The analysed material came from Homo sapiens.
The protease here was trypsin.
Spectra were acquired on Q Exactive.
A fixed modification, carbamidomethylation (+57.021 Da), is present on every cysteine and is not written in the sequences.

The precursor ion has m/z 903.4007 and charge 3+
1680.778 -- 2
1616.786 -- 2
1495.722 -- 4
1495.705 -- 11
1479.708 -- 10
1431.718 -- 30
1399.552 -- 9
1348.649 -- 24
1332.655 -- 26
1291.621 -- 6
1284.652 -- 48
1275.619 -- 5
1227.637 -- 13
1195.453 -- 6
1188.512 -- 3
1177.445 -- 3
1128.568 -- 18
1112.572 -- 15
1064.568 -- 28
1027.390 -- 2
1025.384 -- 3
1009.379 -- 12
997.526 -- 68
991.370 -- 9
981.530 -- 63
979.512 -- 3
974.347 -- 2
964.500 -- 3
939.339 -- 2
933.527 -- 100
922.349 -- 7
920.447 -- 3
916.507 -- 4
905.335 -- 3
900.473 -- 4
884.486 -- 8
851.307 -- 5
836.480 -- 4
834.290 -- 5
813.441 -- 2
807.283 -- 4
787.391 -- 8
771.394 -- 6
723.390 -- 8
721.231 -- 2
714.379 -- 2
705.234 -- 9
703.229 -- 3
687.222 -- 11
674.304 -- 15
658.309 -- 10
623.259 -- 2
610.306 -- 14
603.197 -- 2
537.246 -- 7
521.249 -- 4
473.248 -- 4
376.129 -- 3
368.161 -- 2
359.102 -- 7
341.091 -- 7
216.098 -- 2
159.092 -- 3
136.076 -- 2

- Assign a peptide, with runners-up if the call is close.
  QSCMNTFASWFGYMPLIHSQM(ox)R
Confidence: probable
Close rivals: QSCMNTFASWFGYM(ox)PLIHSQMR, outside chance
Localization is not certain.

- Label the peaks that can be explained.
  imm. Y (136.08) | imm. W (159.09) | b2 (216.10) | b3-NH3 (359.10) | int(FGY) (368.16) | b3 (376.13) | y4-CH4SO (473.25) | y4 (537.25) | b5-H2O (603.20) | y5-CH4SO (610.31) | y5 (674.30) | b6-NH3 (705.23) | y6-CH4SO (723.39) | y6 (787.39) | y7-CH4SO (836.48) | y7 (900.47) | b8-H2O (922.35) | y8-CH4SO (933.53) | y8-H2O (979.51) | y8 (997.53) | b9-H2O (1009.38) | b9 (1027.39) | y9-CH4SO (1064.57) | y9 (1128.57) | y10-CH4SO (1227.64) | y11-CH4SO (1284.65) | y10 (1291.62) | y11 (1348.65) | b12-H2O (1399.55) | y12-CH4SO (1431.72) | y12 (1495.72)

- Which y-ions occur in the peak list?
  y4, y5, y6, y7, y8, y9, y10, y11 and y12.

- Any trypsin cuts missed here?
  Missed cleavages: none.

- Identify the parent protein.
  Exostosin-1 (EXT1, Q16394), residues 702 to 723.